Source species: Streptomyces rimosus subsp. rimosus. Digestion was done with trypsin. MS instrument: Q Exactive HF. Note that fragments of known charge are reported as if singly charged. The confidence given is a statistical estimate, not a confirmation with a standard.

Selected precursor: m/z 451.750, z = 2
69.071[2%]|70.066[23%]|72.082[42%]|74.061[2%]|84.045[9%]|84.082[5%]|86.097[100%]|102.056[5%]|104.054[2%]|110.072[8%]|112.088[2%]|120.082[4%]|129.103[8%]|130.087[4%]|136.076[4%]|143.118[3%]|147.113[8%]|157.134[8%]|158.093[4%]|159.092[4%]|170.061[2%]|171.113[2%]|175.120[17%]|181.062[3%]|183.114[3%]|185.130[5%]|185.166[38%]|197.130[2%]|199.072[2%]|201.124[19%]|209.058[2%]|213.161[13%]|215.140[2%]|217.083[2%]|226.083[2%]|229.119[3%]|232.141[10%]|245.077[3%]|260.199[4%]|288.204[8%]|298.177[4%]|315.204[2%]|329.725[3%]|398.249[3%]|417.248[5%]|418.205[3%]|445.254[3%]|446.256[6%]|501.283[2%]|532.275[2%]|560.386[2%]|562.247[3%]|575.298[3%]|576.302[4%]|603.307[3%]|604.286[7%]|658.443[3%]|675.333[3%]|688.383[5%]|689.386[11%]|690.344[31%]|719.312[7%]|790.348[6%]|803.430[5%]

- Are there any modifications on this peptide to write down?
  No, none.

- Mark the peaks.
  y1 +R 175.12 | y2 +L 288.20 | y3 +E 417.25 | y4 +D 532.28 | y5 +A 603.31 | y6 +S 690.34 | y7 +L 803.43 | b2 +VL 213.16 | y1-17 158.09 | a2 185.17 | LS-18 internal 183.11 | LS internal 201.12 | DE-28 internal 217.08 | DE internal 245.08 | V immonium 72.08 | E-18 immonium 84.05 | L/I immonium 86.10 | E immonium 102.06 | R-17 immonium 112.09

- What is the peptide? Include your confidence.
  1) VLSADELR (confident, 99%)

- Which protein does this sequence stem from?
  LL-diaminopimelate aminotransferase (dapL2, A0ABY3Z430), residues 187 to 194.

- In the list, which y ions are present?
  y1, y2, y3, y4, y5, y6 and y7.

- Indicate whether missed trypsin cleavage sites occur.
  None.